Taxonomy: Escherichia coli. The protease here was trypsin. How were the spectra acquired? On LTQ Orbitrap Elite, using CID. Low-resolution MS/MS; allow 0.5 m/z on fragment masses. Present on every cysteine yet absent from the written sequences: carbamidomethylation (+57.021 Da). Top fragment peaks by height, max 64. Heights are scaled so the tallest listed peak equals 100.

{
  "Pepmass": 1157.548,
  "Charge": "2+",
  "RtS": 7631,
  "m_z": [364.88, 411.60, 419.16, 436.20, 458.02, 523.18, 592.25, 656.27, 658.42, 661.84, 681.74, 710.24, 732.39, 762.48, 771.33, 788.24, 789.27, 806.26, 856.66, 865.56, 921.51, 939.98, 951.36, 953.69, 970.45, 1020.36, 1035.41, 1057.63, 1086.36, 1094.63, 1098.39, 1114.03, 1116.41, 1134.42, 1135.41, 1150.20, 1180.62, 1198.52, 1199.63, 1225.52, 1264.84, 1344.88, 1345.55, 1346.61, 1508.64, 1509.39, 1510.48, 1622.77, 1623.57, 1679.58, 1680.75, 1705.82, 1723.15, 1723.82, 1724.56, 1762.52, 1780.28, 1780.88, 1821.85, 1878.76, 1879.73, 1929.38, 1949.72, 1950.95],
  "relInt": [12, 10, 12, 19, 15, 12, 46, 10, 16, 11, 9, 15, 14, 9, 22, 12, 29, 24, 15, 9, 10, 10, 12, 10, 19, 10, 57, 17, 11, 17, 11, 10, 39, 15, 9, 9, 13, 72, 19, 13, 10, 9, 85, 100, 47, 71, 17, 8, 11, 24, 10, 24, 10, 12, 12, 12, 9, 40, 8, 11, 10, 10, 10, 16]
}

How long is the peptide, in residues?
A total of 20 residues.

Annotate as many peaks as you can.
419.16 b4-NH3, 436.20 b4, 592.25 y5, 788.24 b8-H2O, 789.27 b8-NH3, 806.26 y7 or b8, 939.98 y16++, 951.36 b9-H2O, 1035.41 y9, 1098.39 b10-H2O, 1114.03 y19++, 1116.41 b10, 1198.52 y10, 1199.63 y10 isotope, 1345.55 y11, 1508.64 y12, 1623.57 b14, 1821.85 b16, 1878.76 y16, 1879.73 y16 isotope, 1949.72 b17 or y17

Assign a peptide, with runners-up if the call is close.
SNYAVTGLYFYDNDVVQM[Oxidation]AK (prob. 0.99)

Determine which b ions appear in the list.
b4, b10, b14 and b16.

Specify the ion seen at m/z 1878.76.
Ion y16 is the peak at m/z 1878.76: the last 16 residues (VTGLYFYDNDVVQMAK), charge 1+.

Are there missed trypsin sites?
None were missed.